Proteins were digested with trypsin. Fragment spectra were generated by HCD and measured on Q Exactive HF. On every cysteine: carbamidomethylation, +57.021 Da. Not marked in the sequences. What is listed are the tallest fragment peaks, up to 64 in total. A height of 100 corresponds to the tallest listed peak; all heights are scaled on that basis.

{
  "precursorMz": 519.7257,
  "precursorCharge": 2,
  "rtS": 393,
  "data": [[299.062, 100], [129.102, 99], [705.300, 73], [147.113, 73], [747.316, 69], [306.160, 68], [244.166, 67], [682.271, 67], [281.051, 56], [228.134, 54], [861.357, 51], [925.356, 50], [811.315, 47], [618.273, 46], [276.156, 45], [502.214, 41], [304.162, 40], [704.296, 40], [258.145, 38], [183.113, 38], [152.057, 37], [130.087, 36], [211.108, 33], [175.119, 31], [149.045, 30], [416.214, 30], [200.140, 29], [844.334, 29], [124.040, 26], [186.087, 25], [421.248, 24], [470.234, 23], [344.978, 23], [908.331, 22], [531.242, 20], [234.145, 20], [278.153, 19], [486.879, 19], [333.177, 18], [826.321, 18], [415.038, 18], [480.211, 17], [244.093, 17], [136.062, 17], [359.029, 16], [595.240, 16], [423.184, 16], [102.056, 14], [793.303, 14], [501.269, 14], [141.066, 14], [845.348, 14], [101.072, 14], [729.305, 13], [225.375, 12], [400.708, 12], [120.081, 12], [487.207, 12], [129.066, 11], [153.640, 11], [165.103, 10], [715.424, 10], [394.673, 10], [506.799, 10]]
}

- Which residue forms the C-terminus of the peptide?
  Lysine, K.

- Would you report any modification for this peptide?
  Modified: yes (oxidation on M6).

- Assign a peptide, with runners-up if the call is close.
  LNESDM(ox)GEK (confident)

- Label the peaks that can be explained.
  {"129.10": "y(1)-H2O", "147.11": "y(1)", "747.32": "y(7)-CH4SO", "682.27": "y(6)", "228.13": "b(2)", "861.36": "y(8)-CH4SO", "925.36": "y(8)", "811.32": "y(7)", "618.27": "y(6)-CH4SO", "276.16": "y(2)", "258.15": "y(2)-H2O", "130.09": "y(1)-NH3", "211.11": "b(2)-NH3", "416.21": "y(4)-CH4SO", "200.14": "a(2)", "908.33": "y(8)-NH3", "531.24": "y(5)-CH4SO", "333.18": "y(3)", "480.21": "y(4)", "595.24": "y(5)", "102.06": "imm(E)", "793.30": "y(7)-H2O"}

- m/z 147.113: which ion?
  The peak at m/z 147.113 is the ion y(1), which here means the last residue (K), charge 1+.

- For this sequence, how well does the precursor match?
  m/z calculated: 519.7240. Resulting error: +3.2 ppm.